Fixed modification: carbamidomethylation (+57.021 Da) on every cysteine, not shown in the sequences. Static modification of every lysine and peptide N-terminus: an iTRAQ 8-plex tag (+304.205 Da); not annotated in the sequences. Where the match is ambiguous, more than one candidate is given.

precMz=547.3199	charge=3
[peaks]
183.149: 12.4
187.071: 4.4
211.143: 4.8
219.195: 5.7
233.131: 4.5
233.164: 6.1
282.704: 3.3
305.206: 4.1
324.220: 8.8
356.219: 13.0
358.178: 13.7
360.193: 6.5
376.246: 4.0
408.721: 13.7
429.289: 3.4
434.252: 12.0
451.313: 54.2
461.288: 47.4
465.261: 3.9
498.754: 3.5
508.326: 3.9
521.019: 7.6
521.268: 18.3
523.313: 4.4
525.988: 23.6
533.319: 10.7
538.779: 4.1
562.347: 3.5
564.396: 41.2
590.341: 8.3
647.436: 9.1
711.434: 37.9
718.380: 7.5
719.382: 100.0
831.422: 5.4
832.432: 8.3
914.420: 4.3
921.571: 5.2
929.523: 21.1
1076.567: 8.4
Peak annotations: 451.313 is y1, 564.396 is y2, 282.704 is y2^2+, 711.434 is y3, 356.219 is y3^2+, 921.571 is y5, 461.288 is y5^2+, 434.252 is b1, 533.319 is b2, 590.341 is b3, 719.382 is b4, 929.523 is b6, 647.436 is y3-CH4SO, 324.220 is y3-CH4SO^2+, 429.289 is y5-CH4SO^2+, 562.347 is a3, 525.988 is precursor-CH4SO^3+, 183.149 is int(PI-CO), 187.071 is int(GE), 211.143 is int(PI), 358.178 is int(PIM[Oxidation]), 305.206 is whole tag
Interpretation: EVGEPIM[Oxidation]IK
Estimated confidence: secure
Modified residues: oxidation on M7; Chemical formula: C59[13C]14H126N16[15N]2O21S; Theoretical neutral mass: 1638.9476 Da; Explained intensity: 79%; Cleavages seen: 7 of 8; Precursor neutral mass: 1638.938 Da

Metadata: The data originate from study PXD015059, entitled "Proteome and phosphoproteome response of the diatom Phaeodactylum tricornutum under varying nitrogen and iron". Source species: Phaeodactylum tricornutum. Recorded for this sample: material: cells; fraction: fraction 2. What were the spectra measured on? LTQ Orbitrap Velos.